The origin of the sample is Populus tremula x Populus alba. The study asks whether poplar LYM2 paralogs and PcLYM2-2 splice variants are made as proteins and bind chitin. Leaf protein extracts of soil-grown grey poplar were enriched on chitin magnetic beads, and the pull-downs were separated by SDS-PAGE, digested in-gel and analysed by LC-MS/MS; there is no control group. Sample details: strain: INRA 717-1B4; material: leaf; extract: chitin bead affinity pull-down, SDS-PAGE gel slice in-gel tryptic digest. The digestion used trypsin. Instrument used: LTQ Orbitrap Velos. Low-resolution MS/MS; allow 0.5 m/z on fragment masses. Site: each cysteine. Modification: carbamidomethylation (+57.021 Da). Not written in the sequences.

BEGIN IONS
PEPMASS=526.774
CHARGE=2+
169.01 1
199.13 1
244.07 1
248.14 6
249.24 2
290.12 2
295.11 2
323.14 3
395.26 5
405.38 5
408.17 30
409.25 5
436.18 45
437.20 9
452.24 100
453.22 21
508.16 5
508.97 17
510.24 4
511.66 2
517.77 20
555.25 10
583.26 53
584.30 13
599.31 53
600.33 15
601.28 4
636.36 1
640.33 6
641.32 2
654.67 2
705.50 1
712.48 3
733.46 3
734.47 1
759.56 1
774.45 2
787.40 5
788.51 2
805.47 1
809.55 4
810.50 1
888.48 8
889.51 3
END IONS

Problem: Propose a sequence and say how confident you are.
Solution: EGGPLFGFTK
Chance of being right: 99%
Alternative assignments: none

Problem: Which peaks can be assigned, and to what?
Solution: 248.14 -> y2, 395.26 -> y3, 452.24 -> y4, 599.31 -> y5, 712.48 -> y6, 809.55 -> y7, 405.38 -> y7²⁺, 244.07 -> b3, 601.28 -> b6, 169.01 -> b2-H2O, 323.14 -> b4-H2O, 436.18 -> b5-H2O, 583.26 -> b6-H2O, 640.33 -> b7-H2O, 787.40 -> b8-H2O, 888.48 -> b9-H2O, 517.77 -> parent-H2O²⁺, 437.20 -> b5-H2O 13C, 453.22 -> y4 13C, 584.30 -> b6-H2O 13C, 600.33 -> y5 13C, 788.51 -> b8-H2O 13C, 810.50 -> y7 13C, 889.51 -> b9-H2O 13C

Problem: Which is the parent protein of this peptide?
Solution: Photosystem II 22 kDa protein, chloroplastic (POPTR_002G083500, A9PIG1, Populus trichocarpa), residues 190 to 199; the same sequence is also encoded elsewhere (other genes: 1).

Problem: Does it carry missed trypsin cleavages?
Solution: No missed cleavages.

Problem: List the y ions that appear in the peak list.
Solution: y2, y3, y4, y5, y6 and y7.

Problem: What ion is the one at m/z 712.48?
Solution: m/z 712.48, ion y6, the last 6 residues (LFGFTK), charge 1+.